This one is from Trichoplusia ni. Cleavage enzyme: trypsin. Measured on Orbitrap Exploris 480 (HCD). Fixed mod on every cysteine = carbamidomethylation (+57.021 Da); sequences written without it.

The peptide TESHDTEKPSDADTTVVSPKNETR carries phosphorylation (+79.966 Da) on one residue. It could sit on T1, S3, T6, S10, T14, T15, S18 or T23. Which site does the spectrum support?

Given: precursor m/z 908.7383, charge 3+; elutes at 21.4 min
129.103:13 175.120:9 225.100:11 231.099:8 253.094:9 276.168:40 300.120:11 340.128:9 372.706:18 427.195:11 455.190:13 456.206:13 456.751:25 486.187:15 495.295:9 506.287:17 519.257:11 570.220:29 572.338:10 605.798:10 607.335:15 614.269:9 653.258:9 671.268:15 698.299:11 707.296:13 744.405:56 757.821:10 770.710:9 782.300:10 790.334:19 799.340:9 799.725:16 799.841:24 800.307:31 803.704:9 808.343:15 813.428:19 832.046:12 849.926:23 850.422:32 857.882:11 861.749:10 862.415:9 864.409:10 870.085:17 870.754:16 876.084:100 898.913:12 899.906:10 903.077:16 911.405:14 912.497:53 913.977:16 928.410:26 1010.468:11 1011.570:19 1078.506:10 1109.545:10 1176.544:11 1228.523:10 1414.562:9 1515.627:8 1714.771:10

Supporting ion data: y7^2 at 456.206, b15^2 at 808.343 and y7 at 911.405. Fit: S18, not T15. ion(s): y7^2 at 456.206, b15^2 at 808.343 and y7 at 911.405 | fits: S18 | does not fit: T14. The signal assigned to y2 at 276.168, y6^2 at 372.706 and y6 at 744.405 is compatible with S18 and not with T23. With the modification at S18, the peptide reads TESHDTEKPSDADTTVVS(ph)PKNETR.

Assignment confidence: confident
Assigned peaks:
- y1, 175.120
- y2, 276.168
- y4, 519.257
- y6, 744.405
- y6^2, 372.706
- y7, 911.405
- y7^2, 456.206
- y8, 1010.468
- y9, 1109.545
- y10^2, 605.798
- y16^2, 898.913
- y22^3, 832.046
- b2, 231.099
- b4, 455.190
- b5, 570.220
- b6, 671.268
- b7, 800.307
- b8, 928.410
- b11^2, 614.269
- b13^2, 707.296
- b14^2, 757.821
- b15^2, 808.343
- b16^2, 857.882
- y7-H3PO4, 813.428
- y8-H3PO4, 912.497
- y8-H3PO4^2, 456.751
- y9-H3PO4, 1011.570
- y9-H3PO4^2, 506.287
- y11-H3PO4^2, 607.335
- y16-H3PO4^2, 849.926
- y17-H3PO4^2, 913.977
- b3-H2O, 300.120
- b6-H2O, 653.258
- b7-H2O, 782.300
- b13-H2O^2, 698.299
- b15-H2O^2, 799.340
- a4, 427.195
- p-H3PO4^3, 876.084
- p-NH3^3, 903.077
- SH internal, 225.100
- HD internal, 253.094
- SHD internal, 340.128
- PSDAD internal, 486.187
- y16-H3PO4^2 13C, 850.422